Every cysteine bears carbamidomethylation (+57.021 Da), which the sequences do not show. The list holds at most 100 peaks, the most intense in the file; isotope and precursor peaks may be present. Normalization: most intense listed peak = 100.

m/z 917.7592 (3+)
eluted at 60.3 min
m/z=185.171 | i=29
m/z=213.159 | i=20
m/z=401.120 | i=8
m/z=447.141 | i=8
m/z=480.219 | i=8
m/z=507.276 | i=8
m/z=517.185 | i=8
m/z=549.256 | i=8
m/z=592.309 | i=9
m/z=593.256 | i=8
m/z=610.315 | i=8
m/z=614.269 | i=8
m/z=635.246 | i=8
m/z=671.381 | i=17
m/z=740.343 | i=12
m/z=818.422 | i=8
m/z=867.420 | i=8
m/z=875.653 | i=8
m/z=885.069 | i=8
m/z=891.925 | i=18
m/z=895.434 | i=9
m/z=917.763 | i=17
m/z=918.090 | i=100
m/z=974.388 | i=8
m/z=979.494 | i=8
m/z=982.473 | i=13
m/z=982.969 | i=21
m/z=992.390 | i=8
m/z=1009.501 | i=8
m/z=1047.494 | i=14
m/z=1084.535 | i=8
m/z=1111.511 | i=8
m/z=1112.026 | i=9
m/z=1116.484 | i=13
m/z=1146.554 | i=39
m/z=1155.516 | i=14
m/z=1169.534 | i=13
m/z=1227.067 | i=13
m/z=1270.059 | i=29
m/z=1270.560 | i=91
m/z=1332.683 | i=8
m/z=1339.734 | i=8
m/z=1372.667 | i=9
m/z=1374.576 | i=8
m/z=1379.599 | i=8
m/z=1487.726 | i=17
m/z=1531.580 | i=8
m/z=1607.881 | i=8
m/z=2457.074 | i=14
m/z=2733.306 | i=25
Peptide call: VLSDDEEDVDFDIIHNANDTFTVK (confidence 90%)
Modifications: none
Calculated mass: 2750.2559 Da
Explained intensity: 22%
Measured neutral mass: 2750.256 Da
Order taken from the database: V1-L2, S3-D5, D8-F11, D12-I14, N16-K24
Annotation:
1146.55	y10
1270.06	y22²⁺
982.97	y17²⁺ 13C
213.16	b2
917.76	p³⁺
1487.73	y13
982.47	y17²⁺
1009.50	y9
1111.51	y19²⁺

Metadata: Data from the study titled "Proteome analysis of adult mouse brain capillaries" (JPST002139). Organism of origin: Mus musculus. Conditions of this sample: time: adult. Digestion protease: trypsin. Instrument = TripleTOF 5600.